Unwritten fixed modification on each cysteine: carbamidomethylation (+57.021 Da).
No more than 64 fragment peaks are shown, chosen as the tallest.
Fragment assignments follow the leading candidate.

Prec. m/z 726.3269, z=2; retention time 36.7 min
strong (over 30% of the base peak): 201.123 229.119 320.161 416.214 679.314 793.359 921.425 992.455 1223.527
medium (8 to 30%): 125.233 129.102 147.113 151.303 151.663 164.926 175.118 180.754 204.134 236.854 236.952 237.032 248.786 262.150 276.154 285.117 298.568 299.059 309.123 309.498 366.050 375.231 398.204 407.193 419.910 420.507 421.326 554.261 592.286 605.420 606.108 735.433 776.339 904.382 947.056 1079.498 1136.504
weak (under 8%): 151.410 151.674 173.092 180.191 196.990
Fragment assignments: 175.118 y(1) +R | 262.150 y(2) +S | 375.231 y(3) +L | 592.286 y(5) +GC | 679.314 y(6) +S | 793.359 y(7) +N | 921.425 y(8) +Q | 992.455 y(9) +A | 1079.498 y(10) +S | 1136.504 y(11) +G | 1223.527 y(12) +S | 229.119 b(2) +DL | 776.339 y(7)-NH3 | 904.382 y(8)-NH3 | 201.123 a(2)
Rank 1: DLSGSAQNSGCLSR
Assignment confidence: highly likely, 90%
Elemental formula: C55H94N20O24S
Theoretical neutral mass: 1450.6471 Da
Mass error: -5.4 ppm
Share of listed intensity explained: 53%
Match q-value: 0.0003
Protein match: Potassium voltage-gated channel subfamily KQT member 5 (KCNQ5, Q9NR82)
Protein positions: 665-678
Species: Homo sapiens
Observed mass: 1450.639 Da

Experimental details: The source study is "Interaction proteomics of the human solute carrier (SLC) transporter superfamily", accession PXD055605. The sample comes from Homo sapiens. The sample: strain: HEK 293 Jump In T-REx; material: cells; genotype: overexpression of strep-HA-tagged SLC15A3; treatment: doxycycline induction; dose: 1 µg/mL doxycycline; time: 24 h induction; medium: high-glucose DMEM with 10% FBS; extract: StrepTactin affinity purification. The digesting enzyme was trypsin. Instrument = Q Exactive; fragmentation = HCD.